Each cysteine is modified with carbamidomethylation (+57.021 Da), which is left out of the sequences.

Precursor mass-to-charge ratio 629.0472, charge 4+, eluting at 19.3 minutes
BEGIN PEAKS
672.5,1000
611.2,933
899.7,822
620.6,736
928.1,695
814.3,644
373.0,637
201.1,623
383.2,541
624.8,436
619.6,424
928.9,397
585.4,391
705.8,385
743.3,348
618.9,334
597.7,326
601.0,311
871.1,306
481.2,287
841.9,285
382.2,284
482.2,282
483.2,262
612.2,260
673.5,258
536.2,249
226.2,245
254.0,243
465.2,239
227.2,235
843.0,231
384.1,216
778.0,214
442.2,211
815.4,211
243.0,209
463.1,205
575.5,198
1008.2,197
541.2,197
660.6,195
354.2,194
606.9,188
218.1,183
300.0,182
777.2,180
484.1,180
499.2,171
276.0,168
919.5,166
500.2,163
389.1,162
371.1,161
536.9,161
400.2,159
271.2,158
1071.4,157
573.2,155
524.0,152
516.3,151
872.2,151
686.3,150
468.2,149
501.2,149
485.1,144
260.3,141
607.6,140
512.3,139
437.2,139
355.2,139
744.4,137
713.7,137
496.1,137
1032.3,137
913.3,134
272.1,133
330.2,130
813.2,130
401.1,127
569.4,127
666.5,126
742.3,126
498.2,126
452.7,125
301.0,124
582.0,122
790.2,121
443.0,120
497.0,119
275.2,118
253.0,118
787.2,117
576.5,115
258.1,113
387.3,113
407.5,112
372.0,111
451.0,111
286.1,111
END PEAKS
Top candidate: QAAEVCGGGGGGRPDMAQAGGKQPEK [almost certain]
PTMs: only the fixed ones
Formula: C100H165N35O37S2
Calculated monoisotopic mass: 2512.1547 Da
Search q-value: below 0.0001
Source protein: Alanine--tRNA ligase (alaS, O34526)
Taxon: Bacillus subtilis
Assigned peaks:
m/z 672.5: y21 3+
m/z 899.7: y19 2+
m/z 928.1: y20 2+
m/z 814.3: y8
m/z 373.0: y3
m/z 624.8: precursor-H2O 4+
m/z 743.3: y7
m/z 618.9: y20 3+ or b14-H2O 2+
m/z 871.1: y18 2+
m/z 815.4: y8 isotope
m/z 243.0: a3
m/z 499.2: b5
m/z 276.0: y2
m/z 400.2: b4
m/z 271.2: b3
m/z 686.3: y6
m/z 744.4: y7 isotope
m/z 253.0: b3-H2O

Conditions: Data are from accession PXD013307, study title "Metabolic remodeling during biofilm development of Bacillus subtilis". Derived from Bacillus subtilis subsp. subtilis NCIB 3610 = ATCC 6051 = DSM 10. The sample: strain: NCIB 3610; material: pellicle biofilm cells; time: 32 h. Protein cleavage by trypsin. Note that fragmentation was by HCD. Fragment tolerance: 0.5 m/z.